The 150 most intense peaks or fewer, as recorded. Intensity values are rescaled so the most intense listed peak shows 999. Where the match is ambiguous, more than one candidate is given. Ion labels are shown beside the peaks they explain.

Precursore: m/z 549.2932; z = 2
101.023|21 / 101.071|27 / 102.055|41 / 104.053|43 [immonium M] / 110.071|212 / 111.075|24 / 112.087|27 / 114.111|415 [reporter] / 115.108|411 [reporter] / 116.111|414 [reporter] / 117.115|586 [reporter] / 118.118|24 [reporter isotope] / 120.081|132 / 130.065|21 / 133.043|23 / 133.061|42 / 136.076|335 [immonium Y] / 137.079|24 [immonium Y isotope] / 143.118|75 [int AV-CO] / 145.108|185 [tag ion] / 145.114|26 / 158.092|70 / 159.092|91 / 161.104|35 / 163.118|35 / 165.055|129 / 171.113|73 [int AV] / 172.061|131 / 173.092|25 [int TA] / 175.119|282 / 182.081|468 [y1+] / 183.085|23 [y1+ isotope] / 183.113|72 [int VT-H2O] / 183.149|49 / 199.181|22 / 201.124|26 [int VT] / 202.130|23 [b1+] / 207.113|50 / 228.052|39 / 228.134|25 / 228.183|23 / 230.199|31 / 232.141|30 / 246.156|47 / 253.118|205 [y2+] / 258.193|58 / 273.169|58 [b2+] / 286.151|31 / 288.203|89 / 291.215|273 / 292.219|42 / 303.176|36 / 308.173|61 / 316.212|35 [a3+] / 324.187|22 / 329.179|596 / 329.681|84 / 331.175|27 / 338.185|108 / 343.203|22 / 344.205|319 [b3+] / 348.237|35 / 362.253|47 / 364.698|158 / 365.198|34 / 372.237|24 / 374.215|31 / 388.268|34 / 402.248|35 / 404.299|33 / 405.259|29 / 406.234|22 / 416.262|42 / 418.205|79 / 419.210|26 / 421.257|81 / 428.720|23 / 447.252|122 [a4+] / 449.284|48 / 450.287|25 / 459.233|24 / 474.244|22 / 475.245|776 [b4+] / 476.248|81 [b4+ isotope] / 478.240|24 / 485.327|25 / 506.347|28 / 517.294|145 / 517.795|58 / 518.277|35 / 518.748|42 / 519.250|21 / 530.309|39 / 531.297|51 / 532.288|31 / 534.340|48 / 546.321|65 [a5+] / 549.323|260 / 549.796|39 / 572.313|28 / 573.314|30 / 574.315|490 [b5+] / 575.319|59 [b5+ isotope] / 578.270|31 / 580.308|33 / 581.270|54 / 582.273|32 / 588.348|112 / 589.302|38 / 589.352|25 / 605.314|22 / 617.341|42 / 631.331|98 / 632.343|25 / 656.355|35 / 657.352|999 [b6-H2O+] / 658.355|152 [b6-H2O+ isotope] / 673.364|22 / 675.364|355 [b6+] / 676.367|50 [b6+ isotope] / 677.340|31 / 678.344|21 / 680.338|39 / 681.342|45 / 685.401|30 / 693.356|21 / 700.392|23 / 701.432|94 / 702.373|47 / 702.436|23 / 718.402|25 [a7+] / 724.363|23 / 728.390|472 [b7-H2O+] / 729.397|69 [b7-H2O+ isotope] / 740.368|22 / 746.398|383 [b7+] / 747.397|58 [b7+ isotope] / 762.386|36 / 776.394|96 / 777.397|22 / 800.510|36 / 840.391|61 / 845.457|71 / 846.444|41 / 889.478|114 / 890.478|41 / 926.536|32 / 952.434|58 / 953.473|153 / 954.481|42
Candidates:
1) [iTRAQ4plex]-GAAMVTAVAY 99%
Modifications: an iTRAQ 4-plex tag on the N-terminus | Monoisotopic mass: 1096.5709 Da | Precursor error: +0.9 ppm | Backbone bonds with an ion: 9 of 9 | Termini: one end was not made by the enzyme

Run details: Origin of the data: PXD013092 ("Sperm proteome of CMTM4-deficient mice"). Taxon: Mus musculus. Sample details: material: sperm; itraq mix: Cmtm4 knockout and wild type. Proteins were subjected to digestion with trypsin. These spectra were measured on Q Exactive.